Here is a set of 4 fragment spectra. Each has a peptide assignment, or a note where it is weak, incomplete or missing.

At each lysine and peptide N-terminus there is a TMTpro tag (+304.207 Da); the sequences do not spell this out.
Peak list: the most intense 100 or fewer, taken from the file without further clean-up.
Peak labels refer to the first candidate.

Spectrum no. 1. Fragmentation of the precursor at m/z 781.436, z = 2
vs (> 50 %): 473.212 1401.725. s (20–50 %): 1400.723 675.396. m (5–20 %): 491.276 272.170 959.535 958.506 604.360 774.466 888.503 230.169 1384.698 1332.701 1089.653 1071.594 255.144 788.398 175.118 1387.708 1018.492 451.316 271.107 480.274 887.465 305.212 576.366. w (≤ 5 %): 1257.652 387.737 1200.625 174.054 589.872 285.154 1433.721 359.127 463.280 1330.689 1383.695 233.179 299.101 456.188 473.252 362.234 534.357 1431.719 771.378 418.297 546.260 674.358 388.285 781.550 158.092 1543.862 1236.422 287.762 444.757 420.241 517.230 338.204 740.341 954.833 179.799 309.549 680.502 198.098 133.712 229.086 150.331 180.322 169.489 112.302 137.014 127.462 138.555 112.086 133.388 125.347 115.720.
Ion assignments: 175.118 -> y_1 +R; 272.170 -> y_2 +P; 674.358 -> y_5 +ALW[Dioxidation]; 788.398 -> y_6 +N; 887.465 -> y_7 +V; 958.506 -> y_8 +A; 1071.594 -> y_9 +I; 1200.625 -> y_10 +E; 362.234 -> b_1 +G; 491.276 -> b_2 +E; 604.360 -> b_3 +I; 675.396 -> b_4 +A; 774.466 -> b_5 +V; 888.503 -> b_6 +N; 959.535 -> b_7 +A; 158.092 -> y_1-NH3; 255.144 -> y_2-NH3; 473.212 -> y_3-NH3; 771.378 -> y_6-NH3; 463.280 -> a_2; 576.366 -> a_3; 285.154 -> int. AVN; 112.086 -> immonium R-NH3; 305.212 -> intact tag
Peptide call: GEIAVNALW[Dioxidation]PR, 90%

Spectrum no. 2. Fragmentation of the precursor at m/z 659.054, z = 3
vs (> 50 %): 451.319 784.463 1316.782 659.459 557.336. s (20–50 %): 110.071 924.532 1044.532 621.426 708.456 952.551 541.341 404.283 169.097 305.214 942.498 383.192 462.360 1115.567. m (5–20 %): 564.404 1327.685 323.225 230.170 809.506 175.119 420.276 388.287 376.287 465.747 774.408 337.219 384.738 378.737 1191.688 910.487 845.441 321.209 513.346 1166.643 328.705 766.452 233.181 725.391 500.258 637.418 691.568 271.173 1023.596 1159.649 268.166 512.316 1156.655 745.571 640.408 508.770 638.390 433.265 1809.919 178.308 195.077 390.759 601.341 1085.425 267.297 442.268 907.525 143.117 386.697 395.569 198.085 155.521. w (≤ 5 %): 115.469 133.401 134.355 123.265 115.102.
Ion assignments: 451.319 -> y_1 +K; 564.404 -> y_2 +I; 621.426 -> y_3 +G; 708.456 -> y_4 +S; 809.506 -> y_5 +T; 924.532 -> y_6 +D; 1023.596 -> y_7 +V; 1191.688 -> y_9 +PA; 404.283 -> b_1 +V; 557.336 -> b_2 +H[Oxidation]; 328.705 -> b_3++ +V; 784.463 -> b_4 +Q; 952.551 -> b_6 +PA; 1166.643 -> b_8 +VD; 638.390 -> b_3-H2O; 766.452 -> b_4-H2O; 376.287 -> a_1; 169.097 -> int. PA; 268.166 -> int. PAV; 383.192 -> int. PAVD; 110.071 -> immonium H; 305.214 -> intact tag
Peptide call: VH[Oxidation]VQPAVDTSGIK, 60%; or other, 40%

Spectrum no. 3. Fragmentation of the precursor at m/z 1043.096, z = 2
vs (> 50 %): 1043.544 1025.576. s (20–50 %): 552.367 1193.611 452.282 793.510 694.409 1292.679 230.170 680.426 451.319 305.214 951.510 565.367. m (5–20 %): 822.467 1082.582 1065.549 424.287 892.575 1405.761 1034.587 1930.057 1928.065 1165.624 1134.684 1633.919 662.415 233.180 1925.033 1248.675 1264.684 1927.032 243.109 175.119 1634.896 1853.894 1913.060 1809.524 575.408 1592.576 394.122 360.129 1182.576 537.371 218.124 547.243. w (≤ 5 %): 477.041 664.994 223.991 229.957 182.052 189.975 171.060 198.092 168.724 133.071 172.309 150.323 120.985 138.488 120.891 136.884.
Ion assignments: 451.319 -> y_1 +K; 552.367 -> y_2 +T; 680.426 -> y_3 +Q; 793.510 -> y_4 +L; 892.575 -> y_5 +V; 1134.684 -> y_7 +NQ; 1633.919 -> y_11; 452.282 -> b_1 +F; 565.367 -> b_2 +L; 694.409 -> b_3 +E; 822.467 -> b_4 +Q; 951.510 -> b_5 +Q[Deamidated]; 1065.549 -> b_6 +N; 1193.611 -> b_7 +Q; 1292.679 -> b_8 +V; 1405.761 -> b_9 +L; 662.415 -> y_3-H2O; 424.287 -> a_1; 537.371 -> a_2; 1165.624 -> a_7; 1264.684 -> a_8; 1034.587 -> precursor-NH3++; 243.109 -> int. NQ; 305.214 -> intact tag
Peptide call: FLEQQ[Deamidated]NQVLQTK, 98%

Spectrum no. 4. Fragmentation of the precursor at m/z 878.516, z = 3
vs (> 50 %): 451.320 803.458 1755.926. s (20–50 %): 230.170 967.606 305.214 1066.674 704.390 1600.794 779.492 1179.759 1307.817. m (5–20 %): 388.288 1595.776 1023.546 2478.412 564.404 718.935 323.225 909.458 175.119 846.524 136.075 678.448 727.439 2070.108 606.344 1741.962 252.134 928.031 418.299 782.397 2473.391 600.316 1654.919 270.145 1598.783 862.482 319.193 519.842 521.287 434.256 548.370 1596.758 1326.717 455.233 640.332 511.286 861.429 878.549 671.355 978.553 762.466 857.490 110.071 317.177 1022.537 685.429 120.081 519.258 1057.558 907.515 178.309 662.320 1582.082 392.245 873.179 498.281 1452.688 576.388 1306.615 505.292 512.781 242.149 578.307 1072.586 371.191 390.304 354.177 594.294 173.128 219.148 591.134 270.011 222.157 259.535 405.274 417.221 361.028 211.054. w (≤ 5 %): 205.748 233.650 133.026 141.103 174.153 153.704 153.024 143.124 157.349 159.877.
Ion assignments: 451.320 -> y_1 +K; 564.404 -> y_2 +I; 678.448 -> y_3 +N; 779.492 -> y_4 +T; 1326.717 -> y_8; 967.606 -> b_3 +TKE; 1066.674 -> b_4 +V; 1179.759 -> b_5 +I; 1307.817 -> b_6 +Q; 718.935 -> b_7++ +E; 1654.919 -> b_8 +W[Dioxidation]; 1741.962 -> b_9 +S; 928.031 -> b_10++ +L; 978.553 -> b_11++ +T; 762.466 -> y_4-NH3; 862.482 -> b_9-H2O++; 371.191 -> int. IQE; 305.214 -> intact tag
Peptide call: TKEVIQEW[Dioxidation]SLTNIK, 90%

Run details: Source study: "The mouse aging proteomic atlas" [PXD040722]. Organism of origin: Mus musculus. Proteins were subjected to digestion with trypsin. Acquired on Orbitrap Fusion Lumos.